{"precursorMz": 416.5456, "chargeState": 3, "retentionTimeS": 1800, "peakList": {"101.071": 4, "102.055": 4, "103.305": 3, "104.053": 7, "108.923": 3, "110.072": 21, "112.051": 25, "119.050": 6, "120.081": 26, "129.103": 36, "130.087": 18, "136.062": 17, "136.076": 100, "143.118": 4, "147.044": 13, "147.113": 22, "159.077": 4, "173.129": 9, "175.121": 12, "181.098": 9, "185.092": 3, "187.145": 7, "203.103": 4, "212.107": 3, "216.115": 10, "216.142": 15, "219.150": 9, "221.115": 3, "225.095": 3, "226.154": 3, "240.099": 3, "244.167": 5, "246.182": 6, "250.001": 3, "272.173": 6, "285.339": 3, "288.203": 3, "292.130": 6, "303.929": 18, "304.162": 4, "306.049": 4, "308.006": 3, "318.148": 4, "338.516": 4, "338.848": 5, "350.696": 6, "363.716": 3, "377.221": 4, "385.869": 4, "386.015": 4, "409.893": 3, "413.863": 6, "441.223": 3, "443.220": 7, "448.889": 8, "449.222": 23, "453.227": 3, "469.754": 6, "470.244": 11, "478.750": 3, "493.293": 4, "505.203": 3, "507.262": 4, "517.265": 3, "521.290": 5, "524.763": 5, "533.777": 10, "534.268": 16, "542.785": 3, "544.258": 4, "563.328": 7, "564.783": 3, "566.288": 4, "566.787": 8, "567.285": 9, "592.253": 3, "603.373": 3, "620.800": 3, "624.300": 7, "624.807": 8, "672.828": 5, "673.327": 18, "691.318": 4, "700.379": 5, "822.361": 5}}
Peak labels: 147.113 (y1 +K); 246.182 (y2 +V); 377.221 (y3 +M); 563.328 (y5 +SV); 700.379 (y6 +H); 350.696 (y6^2); 478.750 (y8^2 +QQ); 542.785 (y9^2 +Q); 292.130 (b2 +YQ); 129.103 (y1-H2O); 130.087 (y1-NH3); 469.754 (y8-H2O^2); 470.244 (y8-NH3^2); 533.777 (y9-H2O^2); 534.268 (y9-NH3^2); 318.148 (SVM internal); 101.071 (imm. Q); 104.053 (imm. M); 110.072 (imm. H); 136.076 (imm. Y)
Best candidate: YQQQHSVMVK
How sure: confident, 99%
PTMs: none; Monoisotopic mass: 1246.6128 Da; Precursor mass error: +1.7 ppm; Matched intensity: 41%; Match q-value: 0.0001

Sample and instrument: organism=Mus musculus. The sample: genotype: wild type; health: healthy. Protease for the digest: trypsin. Mass spectrometer Q Exactive HF-X, fragmentation HCD.